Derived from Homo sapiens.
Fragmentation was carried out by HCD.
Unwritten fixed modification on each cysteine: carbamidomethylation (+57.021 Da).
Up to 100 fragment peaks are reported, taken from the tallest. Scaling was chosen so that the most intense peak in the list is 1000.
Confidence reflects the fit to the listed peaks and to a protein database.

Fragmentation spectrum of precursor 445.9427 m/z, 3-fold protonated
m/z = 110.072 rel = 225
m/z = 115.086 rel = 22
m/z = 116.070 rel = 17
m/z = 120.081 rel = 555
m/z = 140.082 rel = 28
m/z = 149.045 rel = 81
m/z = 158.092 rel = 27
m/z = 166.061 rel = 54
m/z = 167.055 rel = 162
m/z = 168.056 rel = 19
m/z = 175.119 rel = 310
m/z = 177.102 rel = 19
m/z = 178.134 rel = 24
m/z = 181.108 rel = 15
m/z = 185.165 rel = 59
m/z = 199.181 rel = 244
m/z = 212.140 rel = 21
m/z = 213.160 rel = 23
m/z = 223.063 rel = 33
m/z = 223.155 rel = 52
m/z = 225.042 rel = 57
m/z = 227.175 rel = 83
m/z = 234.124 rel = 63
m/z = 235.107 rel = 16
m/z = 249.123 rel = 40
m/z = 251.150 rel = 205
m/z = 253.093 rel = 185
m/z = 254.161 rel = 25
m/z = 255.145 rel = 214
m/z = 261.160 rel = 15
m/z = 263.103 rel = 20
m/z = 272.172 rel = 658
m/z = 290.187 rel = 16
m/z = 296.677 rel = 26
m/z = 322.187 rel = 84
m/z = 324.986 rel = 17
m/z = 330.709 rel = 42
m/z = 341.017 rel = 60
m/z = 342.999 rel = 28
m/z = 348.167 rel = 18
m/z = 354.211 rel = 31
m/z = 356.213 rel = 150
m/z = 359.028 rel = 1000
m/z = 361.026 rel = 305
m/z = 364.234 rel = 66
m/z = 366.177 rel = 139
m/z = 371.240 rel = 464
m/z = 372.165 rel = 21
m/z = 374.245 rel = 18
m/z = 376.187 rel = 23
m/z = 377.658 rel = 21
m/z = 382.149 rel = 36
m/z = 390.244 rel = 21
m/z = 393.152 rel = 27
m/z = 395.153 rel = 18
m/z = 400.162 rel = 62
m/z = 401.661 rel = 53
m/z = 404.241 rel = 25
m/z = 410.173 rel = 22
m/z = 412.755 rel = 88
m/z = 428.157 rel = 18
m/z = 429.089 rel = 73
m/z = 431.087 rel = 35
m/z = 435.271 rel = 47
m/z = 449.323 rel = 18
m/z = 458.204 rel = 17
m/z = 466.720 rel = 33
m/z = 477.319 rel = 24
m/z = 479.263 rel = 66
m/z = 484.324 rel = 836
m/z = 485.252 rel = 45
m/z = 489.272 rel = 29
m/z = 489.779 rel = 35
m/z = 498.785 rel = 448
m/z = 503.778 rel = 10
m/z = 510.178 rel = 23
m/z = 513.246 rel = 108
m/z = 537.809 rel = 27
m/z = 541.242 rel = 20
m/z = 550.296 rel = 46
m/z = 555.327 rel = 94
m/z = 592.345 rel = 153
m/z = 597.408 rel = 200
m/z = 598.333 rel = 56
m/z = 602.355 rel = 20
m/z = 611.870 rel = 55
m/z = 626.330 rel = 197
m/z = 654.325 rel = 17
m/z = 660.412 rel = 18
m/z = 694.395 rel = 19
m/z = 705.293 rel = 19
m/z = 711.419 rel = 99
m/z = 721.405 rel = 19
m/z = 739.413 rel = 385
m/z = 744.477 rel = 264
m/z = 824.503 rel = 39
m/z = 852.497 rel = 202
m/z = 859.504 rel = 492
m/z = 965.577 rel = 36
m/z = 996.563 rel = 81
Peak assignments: y4 = 484.324, y2 = 272.172, imm F = 120.081, y7 = 859.504, y3 = 371.240, y8^2 = 498.785, b6 = 739.413, y1 = 175.119, y6 = 744.477, a2 = 199.181, imm H = 110.072, y2-NH3 = 255.145, LH internal = 251.150, b7 = 852.497, y5 = 597.408, HD internal = 253.093, b5 = 592.345, LHD internal = 366.177, LHDF internal = 513.246, a6 = 711.419, y9^2 = 555.327, b2 = 227.175, y8 = 996.563, LLH internal = 364.234, LLHD internal = 479.263, HDF internal = 400.162, LV-CO internal = 185.165, y10^2 = 611.870, LH-CO internal = 223.155, a7 = 824.503, b8 = 965.577, y8-H2O^2 = 489.779, y3-NH3 = 354.211, DFLL internal = 489.272, y1-NH3 = 158.092, b5^2 = 296.677, y2-H2O = 254.161, b4 = 477.319, DFL internal = 376.187, LV internal = 213.160, DF internal = 263.103, b6-H2O = 721.405, a4 = 449.323, FLL internal = 374.245, DF-CO internal = 235.107, FL internal = 261.160
Leading candidate: ILLHDFLLVPR
Match confidence: 0.99
Alternative assignments: nothing close
Elemental formula: C65H106N16O14
Mass error: -0.9 ppm
Explained intensity: 68%
Neutral mass: 1334.806 Da